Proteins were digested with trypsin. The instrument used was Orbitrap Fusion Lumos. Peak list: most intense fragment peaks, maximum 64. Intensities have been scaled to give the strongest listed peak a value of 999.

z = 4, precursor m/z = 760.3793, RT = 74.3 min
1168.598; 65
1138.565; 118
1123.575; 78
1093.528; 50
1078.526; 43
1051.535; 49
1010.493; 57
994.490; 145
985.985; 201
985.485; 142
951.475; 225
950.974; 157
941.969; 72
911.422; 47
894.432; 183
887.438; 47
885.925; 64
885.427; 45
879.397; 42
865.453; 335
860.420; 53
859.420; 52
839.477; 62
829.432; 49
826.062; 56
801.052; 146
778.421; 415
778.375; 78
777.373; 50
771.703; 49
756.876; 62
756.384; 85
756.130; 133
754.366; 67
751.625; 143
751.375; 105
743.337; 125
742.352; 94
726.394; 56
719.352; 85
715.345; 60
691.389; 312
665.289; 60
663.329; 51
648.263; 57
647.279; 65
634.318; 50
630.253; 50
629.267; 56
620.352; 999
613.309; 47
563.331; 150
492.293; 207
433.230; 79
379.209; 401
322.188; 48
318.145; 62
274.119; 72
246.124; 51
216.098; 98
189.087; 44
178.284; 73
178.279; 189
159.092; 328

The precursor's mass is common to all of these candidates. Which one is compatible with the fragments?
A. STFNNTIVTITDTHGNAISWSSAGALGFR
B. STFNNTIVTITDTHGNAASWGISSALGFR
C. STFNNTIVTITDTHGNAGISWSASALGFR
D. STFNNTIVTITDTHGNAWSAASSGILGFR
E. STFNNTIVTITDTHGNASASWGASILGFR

A. The matched b and y ions number 17 for A, 8 for B, 8 for C, 7 for D and 7 for E.

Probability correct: 99%
Peak identities:
ion	m/z
Imm-W	159.092
b2	189.087
internal NT	216.098
internal SW-CO	246.124
internal SW	274.119
b3-H2O	318.145
y2	322.188
y3	379.209
y9 2+	433.230
y4	492.293
y5	563.331
y6	620.352
b6-H2O	647.279
b6-NH3	648.263
b6	665.289
y7	691.389
p-NH3 4+	756.130
p-NH3 4+ isotope	756.384
b7	778.375
y8	778.421
b8-NH3	860.420
y9	865.453
b17-H2O 2+	885.427
b17-NH3 2+	885.925
b17 2+	894.432
b18-H2O 2+	941.969
b18 2+	950.974
b18 2+ isotope	951.475
b19-H2O 2+	985.485
b19-NH3 2+	985.985
b19 2+	994.490
y10	1051.535
b20-H2O 2+	1078.526
y11	1138.565